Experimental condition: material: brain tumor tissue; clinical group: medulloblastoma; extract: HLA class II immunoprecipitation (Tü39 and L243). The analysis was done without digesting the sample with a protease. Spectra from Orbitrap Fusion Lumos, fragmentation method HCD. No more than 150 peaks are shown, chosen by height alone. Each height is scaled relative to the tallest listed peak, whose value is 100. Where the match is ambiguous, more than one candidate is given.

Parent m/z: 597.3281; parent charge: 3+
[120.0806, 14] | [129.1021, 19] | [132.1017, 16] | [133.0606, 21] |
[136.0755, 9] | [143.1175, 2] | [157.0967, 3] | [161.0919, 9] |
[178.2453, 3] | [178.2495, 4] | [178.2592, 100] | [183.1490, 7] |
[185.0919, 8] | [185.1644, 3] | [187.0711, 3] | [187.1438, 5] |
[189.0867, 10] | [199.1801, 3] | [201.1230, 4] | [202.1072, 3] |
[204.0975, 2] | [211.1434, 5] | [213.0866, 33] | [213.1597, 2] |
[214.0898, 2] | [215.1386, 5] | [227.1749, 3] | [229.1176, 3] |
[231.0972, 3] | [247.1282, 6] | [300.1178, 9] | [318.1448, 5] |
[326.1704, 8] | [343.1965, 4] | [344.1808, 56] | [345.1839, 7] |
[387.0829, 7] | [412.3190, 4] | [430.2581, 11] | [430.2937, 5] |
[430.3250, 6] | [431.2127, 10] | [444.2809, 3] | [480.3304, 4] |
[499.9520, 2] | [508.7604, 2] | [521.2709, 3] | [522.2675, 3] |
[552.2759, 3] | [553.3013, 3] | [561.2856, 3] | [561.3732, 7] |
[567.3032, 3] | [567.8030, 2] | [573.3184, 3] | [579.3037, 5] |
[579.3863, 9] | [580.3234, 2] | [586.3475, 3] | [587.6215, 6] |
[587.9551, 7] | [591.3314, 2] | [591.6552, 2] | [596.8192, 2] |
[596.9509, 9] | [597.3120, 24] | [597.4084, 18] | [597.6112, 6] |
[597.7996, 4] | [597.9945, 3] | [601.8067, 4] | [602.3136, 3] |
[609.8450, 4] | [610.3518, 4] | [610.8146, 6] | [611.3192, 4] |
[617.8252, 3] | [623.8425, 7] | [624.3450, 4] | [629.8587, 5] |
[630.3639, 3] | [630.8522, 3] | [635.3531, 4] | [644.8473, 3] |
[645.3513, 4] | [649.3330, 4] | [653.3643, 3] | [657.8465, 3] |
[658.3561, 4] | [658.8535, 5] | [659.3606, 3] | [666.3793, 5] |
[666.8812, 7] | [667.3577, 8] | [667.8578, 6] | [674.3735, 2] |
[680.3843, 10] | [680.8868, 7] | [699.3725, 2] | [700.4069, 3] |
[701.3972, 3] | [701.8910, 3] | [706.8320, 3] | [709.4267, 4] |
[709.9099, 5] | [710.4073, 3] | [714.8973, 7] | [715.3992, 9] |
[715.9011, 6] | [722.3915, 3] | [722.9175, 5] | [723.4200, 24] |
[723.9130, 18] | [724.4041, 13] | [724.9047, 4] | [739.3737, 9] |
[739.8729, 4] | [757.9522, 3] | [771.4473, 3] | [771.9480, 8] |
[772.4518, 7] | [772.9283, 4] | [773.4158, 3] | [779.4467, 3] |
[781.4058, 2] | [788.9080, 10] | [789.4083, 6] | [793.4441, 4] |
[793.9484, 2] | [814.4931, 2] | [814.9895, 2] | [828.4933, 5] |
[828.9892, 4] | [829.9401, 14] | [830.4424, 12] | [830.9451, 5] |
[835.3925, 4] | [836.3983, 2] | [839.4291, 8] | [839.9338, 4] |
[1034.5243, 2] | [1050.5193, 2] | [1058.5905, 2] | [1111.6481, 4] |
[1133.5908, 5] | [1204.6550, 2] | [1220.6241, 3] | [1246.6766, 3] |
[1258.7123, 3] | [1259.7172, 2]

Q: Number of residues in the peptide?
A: It has 17 residues.

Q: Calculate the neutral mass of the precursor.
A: Neutral mass = 3 × (m/z − 1.00728) = 1788.962 Da.

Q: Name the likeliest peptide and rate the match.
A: TSFGKQGEKAVLLSPDL
Estimated probability: 0.99

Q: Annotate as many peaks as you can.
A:
132.1017: y1
247.1282: y2
344.1808: y3
431.2127: y4
635.3531: y12 2+
189.0867: b2
521.2709: b5
649.3330: b6
835.3925: b8
1034.5243: b10
1133.5908: b11
567.3032: b11 2+
1246.6766: b12
623.8425: b12 2+
680.3843: b13 2+
829.9401: b16 2+
229.1176: y2-H2O
326.1704: y3-H2O
318.1448: b3-H2O
508.7604: b10-H2O 2+
714.8973: b14-H2O 2+
161.0919: a2
591.6552: parent-NH3 3+
300.1178: int SPD
120.0806: immonium F
345.1839: y3 M+1
567.8030: b11 2+ M+1
624.3450: b12 2+ M+1
680.8868: b13 2+ M+1
715.3992: b14-H2O 2+ M+1
715.9011: b14-H2O 2+ M+2
830.4424: b16 2+ M+1
830.9451: b16 2+ M+2
836.3983: b8 M+1